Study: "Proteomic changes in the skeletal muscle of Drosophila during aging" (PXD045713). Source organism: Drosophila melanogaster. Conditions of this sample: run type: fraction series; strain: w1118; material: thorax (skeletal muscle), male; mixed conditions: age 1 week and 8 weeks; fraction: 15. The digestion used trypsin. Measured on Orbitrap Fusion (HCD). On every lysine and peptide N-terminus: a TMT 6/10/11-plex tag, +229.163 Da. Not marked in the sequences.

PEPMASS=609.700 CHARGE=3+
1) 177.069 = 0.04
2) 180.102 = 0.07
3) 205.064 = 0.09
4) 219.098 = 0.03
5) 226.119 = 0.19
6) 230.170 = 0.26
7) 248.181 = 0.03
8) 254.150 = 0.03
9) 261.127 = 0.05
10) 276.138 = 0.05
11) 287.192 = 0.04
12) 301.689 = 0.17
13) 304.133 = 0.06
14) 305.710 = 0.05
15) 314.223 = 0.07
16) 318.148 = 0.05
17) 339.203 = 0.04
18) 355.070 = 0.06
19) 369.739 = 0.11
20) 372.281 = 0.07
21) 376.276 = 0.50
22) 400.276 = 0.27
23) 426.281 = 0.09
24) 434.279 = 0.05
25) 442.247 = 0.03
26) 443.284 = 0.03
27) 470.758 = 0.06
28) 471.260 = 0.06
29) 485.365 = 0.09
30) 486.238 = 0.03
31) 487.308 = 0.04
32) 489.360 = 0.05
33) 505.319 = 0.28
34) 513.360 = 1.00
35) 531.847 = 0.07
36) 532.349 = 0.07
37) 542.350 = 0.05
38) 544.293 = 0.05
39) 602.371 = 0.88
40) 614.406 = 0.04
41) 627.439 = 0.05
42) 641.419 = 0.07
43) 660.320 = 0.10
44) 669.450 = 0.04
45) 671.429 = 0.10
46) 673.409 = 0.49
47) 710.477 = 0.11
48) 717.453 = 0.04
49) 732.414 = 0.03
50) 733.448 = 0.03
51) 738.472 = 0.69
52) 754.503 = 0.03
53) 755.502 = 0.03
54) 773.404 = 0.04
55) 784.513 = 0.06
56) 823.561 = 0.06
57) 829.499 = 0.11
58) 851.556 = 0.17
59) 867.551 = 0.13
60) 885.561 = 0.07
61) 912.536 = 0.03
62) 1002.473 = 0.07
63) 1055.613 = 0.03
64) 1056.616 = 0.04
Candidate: GLLPQLM(+15.99)GVAPEK
Estimated probability: 99%
Mods: oxidation on M7; Elemental formula: C77[13C]8H145N17[15N]2O22S; Share of listed intensity explained: 74%; Cleavages seen: 11 of 12; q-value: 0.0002
What each peak is: 513.360 = b3; 602.371 = y3; 738.472 = b5; 376.276 = y1; 673.409 = y4; 505.319 = y2; 400.276 = b2; 230.170 = cleaved tag; 226.119 = int(PQ); 301.689 = y3 2+; 851.556 = b6; 829.499 = y6; 710.477 = a5; 205.064 = int(M(+15.99)G); 485.365 = a3; 372.281 = a2; 304.133 = int(M(+15.99)GV); 823.561 = a6; 318.148 = int(LM(+15.99)G); 261.127 = int(LM(+15.99)); 487.308 = y2-H2O; 339.203 = int(LPQ); 287.192 = b1; 177.069 = int(M(+15.99)G-CO); 912.536 = y7-CH4SO; 1055.613 = b8; 486.238 = int(PQLM(+15.99))